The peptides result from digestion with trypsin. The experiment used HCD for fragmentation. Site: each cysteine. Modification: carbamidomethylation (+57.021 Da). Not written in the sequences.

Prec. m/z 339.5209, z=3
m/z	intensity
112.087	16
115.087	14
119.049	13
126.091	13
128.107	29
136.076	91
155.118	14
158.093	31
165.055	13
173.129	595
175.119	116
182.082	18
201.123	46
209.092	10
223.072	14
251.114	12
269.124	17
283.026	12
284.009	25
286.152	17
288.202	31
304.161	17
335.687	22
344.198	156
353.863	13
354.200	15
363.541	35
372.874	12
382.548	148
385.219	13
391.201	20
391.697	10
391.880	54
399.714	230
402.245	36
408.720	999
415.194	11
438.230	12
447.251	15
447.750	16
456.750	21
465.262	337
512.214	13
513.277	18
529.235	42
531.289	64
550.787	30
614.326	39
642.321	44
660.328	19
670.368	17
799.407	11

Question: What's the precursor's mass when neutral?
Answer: In daltons, 1015.541, from (m/z − 1.00728) × 3.

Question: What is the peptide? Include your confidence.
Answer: SLERENIR
Estimated probability: 0.99

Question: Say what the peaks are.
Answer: y6^2+ 408.720, a2 173.129, y7^2+ 465.262, y6-H2O^2+ 399.714, y5^2+ 344.198, y1 175.119, y4 531.289, b2 201.123, int. EREN 529.235, y3 402.245, y2 288.202, y1-NH3 158.093, y5-NH3^2+ 335.687, y7-NH3^2+ 456.750, y4-H2O 513.277, y5-NH3 670.368, int. ER 286.152, imm(R-NH3) 112.087, y3-NH3 385.219, y6-NH3 799.407, int. ERE 415.194

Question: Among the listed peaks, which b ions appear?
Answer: b2.